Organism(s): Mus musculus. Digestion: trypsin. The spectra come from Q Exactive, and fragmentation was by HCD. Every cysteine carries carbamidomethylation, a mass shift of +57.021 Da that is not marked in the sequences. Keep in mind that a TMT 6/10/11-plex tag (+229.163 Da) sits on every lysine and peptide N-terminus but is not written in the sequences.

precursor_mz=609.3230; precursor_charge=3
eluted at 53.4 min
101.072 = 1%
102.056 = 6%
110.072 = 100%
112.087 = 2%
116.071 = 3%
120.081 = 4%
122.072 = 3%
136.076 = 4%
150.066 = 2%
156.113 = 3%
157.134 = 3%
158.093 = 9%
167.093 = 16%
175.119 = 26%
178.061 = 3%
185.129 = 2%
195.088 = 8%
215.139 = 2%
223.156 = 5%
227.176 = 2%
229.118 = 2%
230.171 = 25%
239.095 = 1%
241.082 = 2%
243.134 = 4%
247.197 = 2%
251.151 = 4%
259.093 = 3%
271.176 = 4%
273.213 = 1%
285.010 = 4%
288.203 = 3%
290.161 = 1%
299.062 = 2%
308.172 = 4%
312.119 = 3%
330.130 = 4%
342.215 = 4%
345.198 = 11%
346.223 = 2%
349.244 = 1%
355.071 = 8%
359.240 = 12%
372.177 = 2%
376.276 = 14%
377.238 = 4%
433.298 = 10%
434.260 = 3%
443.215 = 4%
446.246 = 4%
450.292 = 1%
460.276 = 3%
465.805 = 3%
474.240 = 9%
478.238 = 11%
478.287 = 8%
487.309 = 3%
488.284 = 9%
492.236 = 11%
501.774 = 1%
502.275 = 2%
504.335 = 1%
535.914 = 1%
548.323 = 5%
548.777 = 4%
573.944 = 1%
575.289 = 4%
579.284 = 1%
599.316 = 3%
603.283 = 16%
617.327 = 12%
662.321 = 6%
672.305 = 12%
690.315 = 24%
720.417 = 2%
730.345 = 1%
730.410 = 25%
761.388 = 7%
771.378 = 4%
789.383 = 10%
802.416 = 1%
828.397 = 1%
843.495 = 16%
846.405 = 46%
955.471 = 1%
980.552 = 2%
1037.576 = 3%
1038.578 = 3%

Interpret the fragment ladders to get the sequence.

Converting the precursor at m/z 609.3230 (3+) to neutral mass gives 1824.947 Da.

y fragments, read from the C-terminus, starting with one water and one proton (19.018):
y1 175.119: +156.101 = R
y2 288.203: +113.084 = L/I
y3 359.240: +71.037 = A
y4 488.284: +129.044 = E
y5 617.327: +129.043 = E
y6 730.410: +113.083 = L/I
y7 843.495: +113.085 = L/I
y8 980.552: +137.057 = H
y9 1037.576: +57.024 = G
Last y -> MH+ (whole peptide): 788.38 = a gap (residues unknown)

b series, N-terminal end first, starting from the mass of a proton (1.007):
b1 345.198: +344.191 = D with the terminal +229.16
b2 474.240: +129.042 = E
b3 603.283: +129.043 = E
b4 690.315: +87.032 = S
b5 789.383: +99.068 = V
b6 846.405: +57.022 = G

DEESVGHLLEEALR, calculated mass 1824.942 Da, is the peptide that was matched. The masses do not tell L from I, so that choice is not read from the ladders.

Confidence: almost certain, 99%
Peak annotations: 102.056: immonium E, 110.072: immonium H, 112.087: immonium R-NH3, 157.134: int AL-CO, 158.093: y1-NH3, 167.093: int GH-CO, 175.119: y1, 185.129: int AL, 195.088: int GH, 215.139: int LE-CO, 223.156: int HL-CO, 227.176: int LL, 230.171: whole tag, 241.082: int EE-H2O, 243.134: int LE, 251.151: int HL, 259.093: int EE, 271.176: y2-NH3, 288.203: y2, 308.172: int GHL, 312.119: int EEA-H2O, 330.130: int EEA, 342.215: y3-NH3, 345.198: b1, 359.240: y3, 372.177: int LEE, 443.215: int LEEA, 446.246: a2, 474.240: b2, 488.284: y4, 492.236: b7++, 548.777: b8++, 575.289: a3, 599.316: y5-H2O, 603.283: b3, 617.327: y5, 662.321: a4, 672.305: b4-H2O, 690.315: b4, 730.410: y6, 761.388: a5, 771.378: b5-H2O, 789.383: b5, 828.397: b6-H2O, 843.495: y7, 846.405: b6, 980.552: y8, 1037.576: y9, 1038.578: y9 M+1